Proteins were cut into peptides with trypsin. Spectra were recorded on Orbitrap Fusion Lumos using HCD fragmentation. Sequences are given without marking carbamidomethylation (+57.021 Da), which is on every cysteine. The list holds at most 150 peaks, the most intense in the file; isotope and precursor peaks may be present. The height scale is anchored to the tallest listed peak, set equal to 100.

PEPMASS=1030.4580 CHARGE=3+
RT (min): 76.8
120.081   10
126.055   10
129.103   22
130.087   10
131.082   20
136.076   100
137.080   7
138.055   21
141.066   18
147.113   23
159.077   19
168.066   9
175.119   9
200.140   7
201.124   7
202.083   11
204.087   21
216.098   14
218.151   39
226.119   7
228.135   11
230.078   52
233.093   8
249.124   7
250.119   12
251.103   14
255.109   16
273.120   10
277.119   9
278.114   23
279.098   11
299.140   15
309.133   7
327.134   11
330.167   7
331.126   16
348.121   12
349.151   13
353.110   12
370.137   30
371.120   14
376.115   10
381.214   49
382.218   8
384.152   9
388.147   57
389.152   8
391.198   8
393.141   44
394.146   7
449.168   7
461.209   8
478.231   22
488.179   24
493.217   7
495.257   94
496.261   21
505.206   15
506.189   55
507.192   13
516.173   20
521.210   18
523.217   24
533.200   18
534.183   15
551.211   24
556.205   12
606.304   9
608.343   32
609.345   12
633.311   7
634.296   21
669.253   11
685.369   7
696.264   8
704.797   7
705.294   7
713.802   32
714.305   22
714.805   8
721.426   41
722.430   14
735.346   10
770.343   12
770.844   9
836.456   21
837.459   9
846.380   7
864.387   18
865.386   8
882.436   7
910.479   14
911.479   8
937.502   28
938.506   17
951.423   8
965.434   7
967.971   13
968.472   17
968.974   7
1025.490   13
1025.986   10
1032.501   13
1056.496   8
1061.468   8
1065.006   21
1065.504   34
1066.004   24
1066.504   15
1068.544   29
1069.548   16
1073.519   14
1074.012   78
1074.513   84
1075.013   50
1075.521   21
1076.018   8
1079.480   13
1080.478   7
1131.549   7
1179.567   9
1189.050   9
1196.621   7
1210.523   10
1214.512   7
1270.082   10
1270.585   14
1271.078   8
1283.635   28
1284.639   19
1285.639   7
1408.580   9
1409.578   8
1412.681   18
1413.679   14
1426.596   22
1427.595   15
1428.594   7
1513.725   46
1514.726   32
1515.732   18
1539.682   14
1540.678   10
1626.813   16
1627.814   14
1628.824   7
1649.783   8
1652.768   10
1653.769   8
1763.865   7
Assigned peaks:
147.113: y1+ +K
218.151: y2+ +A
381.214: y3+ +Y
495.257: y4+ +N
608.343: y5+ +I
721.426: y6+ +L
836.456: y7+ +D
937.502: y8+ +T
1068.544: y9+ +M
1283.635: y11+ +SQ
1412.681: y12+ +E
1513.725: y13+ +T
1626.813: y14+ +L
1763.865: y15+ +H
882.436: y15++
967.971: y17++ +GN
1025.490: y18++ +N(+0.98)
1074.012: y19++ +P
1270.082: y22++ +YND
159.077: b2+ +GT
273.120: b3+ +N
388.147: b4+ +D
551.211: b5+ +Y
129.103: y1-H2O+
130.087: y1-NH3+
200.140: y2-H2O+
201.124: y2-NH3+
478.231: y4-NH3+
1179.567: y10-NH3+
633.311: y11-H2O++
1065.006: y19-H2O++
1065.504: y19-NH3++
141.066: b2-H2O+
255.109: b3-H2O+
370.137: b4-H2O+
371.120: b4-NH3+
533.200: b5-H2O+
534.183: b5-NH3+
696.264: b6-H2O+
131.082: a2+
523.217: a5+
202.083: ND-CO internal
216.098: TN internal
228.135: IN internal
230.078: ND internal
250.119: YN-CO internal
251.103: DY-CO internal
278.114: YN internal
279.098: DY internal
299.140: YY-CO internal
309.133: GNH internal
327.134: YY internal
330.167: TDL internal
331.126: TND internal
348.121: MTD internal
349.151: NYA internal
384.152: PN(+0.98)GN internal
391.198: INY internal
393.141: NDY internal
461.209: MTDL internal
521.210: PN(+0.98)GNH internal
556.205: NDYY internal
634.296: PN(+0.98)GNHL internal
136.076: immonium Y
137.080: immonium Y isotope
382.218: y3+ isotope
389.152: b4+ isotope
394.146: NDY internal isotope
496.261: y4+ isotope
609.345: y5+ isotope
722.430: y6+ isotope
837.459: y7+ isotope
938.506: y8+ isotope
968.472: y17++ isotope
968.974: y17++ 2nd isotope
1025.986: y18++ isotope
1066.004: y19-NH3++ isotope
1066.504: y19-NH3++ 2nd isotope
1069.548: y9+ isotope
1074.513: y19++ isotope
1075.013: y19++ 2nd isotope
1075.521: y19++ 3rd isotope
1270.585: y22++ isotope
1271.078: y22++ 2nd isotope
1284.639: y11+ isotope
1285.639: y11+ 2nd isotope
1413.679: y12+ isotope
1514.726: y13+ isotope
1515.732: y13+ 2nd isotope
1627.814: y14+ isotope
1628.824: y14+ 2nd isotope
Possible sequences:
- GTNDYYNDPN(+0.98)GNHLTESQMTDLINYAK (0.95)
Mods: deamidation on N10; Monoisotopic mass: 3088.3356 Da; Share of listed intensity explained: 73%; Bonds covered: 21 of 26; Order taken from the database: G1-T2, Y6-D8, G11-N12, S17-Q18